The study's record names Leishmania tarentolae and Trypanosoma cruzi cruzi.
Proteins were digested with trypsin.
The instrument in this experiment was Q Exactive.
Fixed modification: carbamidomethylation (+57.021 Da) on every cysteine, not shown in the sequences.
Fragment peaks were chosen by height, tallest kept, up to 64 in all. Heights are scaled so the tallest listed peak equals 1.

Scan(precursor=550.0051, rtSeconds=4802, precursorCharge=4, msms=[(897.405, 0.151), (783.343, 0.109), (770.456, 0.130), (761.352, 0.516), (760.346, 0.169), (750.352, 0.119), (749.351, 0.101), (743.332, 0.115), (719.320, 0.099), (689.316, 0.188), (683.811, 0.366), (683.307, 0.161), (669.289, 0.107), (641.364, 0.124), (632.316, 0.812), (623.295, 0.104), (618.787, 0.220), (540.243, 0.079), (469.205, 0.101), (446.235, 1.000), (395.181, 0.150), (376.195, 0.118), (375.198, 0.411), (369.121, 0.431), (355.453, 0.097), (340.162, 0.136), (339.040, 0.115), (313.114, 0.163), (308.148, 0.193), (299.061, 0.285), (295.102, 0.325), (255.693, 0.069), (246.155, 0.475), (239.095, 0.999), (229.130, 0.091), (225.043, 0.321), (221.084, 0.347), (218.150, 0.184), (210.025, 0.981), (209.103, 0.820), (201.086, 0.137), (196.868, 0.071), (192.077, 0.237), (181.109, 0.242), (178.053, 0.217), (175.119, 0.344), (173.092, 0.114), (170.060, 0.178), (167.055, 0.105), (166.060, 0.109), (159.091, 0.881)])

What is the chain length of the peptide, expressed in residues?
Number of residues: 19.

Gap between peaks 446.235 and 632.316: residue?
The spacing of 186.081 matches tryptophan (W), whose residue mass is 186.079.

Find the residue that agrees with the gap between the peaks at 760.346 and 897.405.
The spacing of 137.059 matches histidine (H), whose residue mass is 137.059.

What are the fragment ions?
175.12 y1 +R; 246.16 y2 +A; 375.20 y3 +E; 446.24 y4 +A; 632.32 y5 +W; 761.35 y6 +E; 719.32 y13^2; 209.10 b2 +AH; 395.18 b3 +W; 623.30 b5 +EV; 760.35 b6 +H; 897.41 b7 +H; 618.79 b11^2; 683.31 b12^2 +E; 783.34 b14^2 +AE; 229.13 y2-17; 308.15 y5-17^2; 181.11 a2; 173.09 EA-28 internal; 201.09 EA internal; 340.16 PGAN internal; 469.21 PGANE internal; 540.24 PGANEA internal; 159.09 Imm-W

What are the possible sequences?
AHWEVHHPGANEAEWAEAR
Chance of being right: 0.99
Other possibilities: none

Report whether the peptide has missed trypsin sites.
No missed sites.

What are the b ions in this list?
b2, b3, b5, b6, b7, b11, b12 and b14.

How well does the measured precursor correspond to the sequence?
Calculated m/z 550.0044 implies an error of +1.2 ppm.

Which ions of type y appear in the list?
y1, y2, y3, y4, y5, y6 and y13.